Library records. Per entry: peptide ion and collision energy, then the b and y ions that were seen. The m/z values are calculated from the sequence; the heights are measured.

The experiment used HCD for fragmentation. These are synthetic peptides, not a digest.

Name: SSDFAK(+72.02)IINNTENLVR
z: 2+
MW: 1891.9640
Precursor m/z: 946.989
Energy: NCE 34
175.119: I = 35 y1, 274.187: I = 9 y2, 290.098: I = 20 b3, 387.271: I = 5 y3, 437.167: I = 8 b4
501.314: I = 13 y4, 508.204: I = 14 b5, 630.357: I = 8 y5, 708.320: I = 16 b6, 731.405: I = 12 y6
821.404: I = 6 b7, 845.448: I = 20 y7, 959.490: I = 67 y8, 1072.575: I = 100 y9, 1185.659: I = 89 y10
1385.775: I = 33 y11, 1456.812: I = 18 y12
//

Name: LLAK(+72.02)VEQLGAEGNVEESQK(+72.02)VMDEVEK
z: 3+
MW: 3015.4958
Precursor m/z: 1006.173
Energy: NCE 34
147.113: I = 80 y1, 227.175: I = 40 b2, 276.155: I = 32 y2, 498.329: I = 33 b4, 504.266: I = 51 y4
619.293: I = 33 y5, 750.334: I = 100 y6, 849.402: I = 79 y7, 854.498: I = 44 b7, 967.582: I = 29 b8
1024.604: I = 28 b9, 1049.518: I = 65 y8, 1264.609: I = 52 y10, 1393.651: I = 30 y11, 1522.694: I = 55 y12
//

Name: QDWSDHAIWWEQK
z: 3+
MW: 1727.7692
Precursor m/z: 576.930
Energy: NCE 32
138.089: I = 3 y2^2, 147.113: I = 48 y1, 244.093: I = 23 b2, 275.171: I = 60 y2, 295.650: I = 2 y4^2
385.149: I = 27 b6^2, 388.690: I = 4 y5^2, 404.214: I = 28 y3, 420.667: I = 8 b7^2, 430.172: I = 4 b3
445.232: I = 1 y6^2, 549.280: I = 20 y8^2, 590.293: I = 61 y4, 606.793: I = 14 y9^2, 632.231: I = 1 b5
650.309: I = 41 y10^2, 743.349: I = 23 y11^2, 769.290: I = 3 b6, 776.373: I = 100 y5, 800.863: I = 7 y12^2
840.327: I = 2 b7, 889.457: I = 38 y6, 953.411: I = 7 b8, 960.494: I = 35 y7, 1097.553: I = 6 y8
1139.490: I = 5 b9, 1299.612: I = 3 y10, 1325.570: I = 2 b10, 1454.612: I = 1 b11
//

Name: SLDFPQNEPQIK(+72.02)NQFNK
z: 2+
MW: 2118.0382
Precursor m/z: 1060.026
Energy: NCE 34
147.113: I = 15 y1, 201.123: I = 41 b2, 261.156: I = 13 y2, 316.150: I = 81 b3, 408.224: I = 18 y3
650.326: I = 37 y5, 828.921: I = 18 y13^2, 850.442: I = 36 y6, 963.526: I = 17 y7, 1188.637: I = 100 y9
1317.680: I = 18 y10, 1431.723: I = 20 y11, 1656.834: I = 36 y13
//

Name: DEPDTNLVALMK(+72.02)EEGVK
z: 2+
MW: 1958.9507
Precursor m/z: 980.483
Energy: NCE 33
147.113: I = 15 y1, 245.077: I = 11 b2, 246.181: I = 9 y2, 303.203: I = 16 y3, 342.130: I = 4 b3
432.245: I = 25 y4, 558.204: I = 4 b5, 561.288: I = 25 y5, 672.247: I = 2 b6, 761.404: I = 29 y6
785.331: I = 9 b7, 884.400: I = 3 b8, 892.444: I = 39 y7, 1005.529: I = 38 y8, 1076.566: I = 100 y9
1175.634: I = 67 y10, 1288.718: I = 16 y11, 1402.761: I = 12 y12, 1503.809: I = 5 y13, 1618.836: I = 3 y14
1715.888: I = 3 y15
//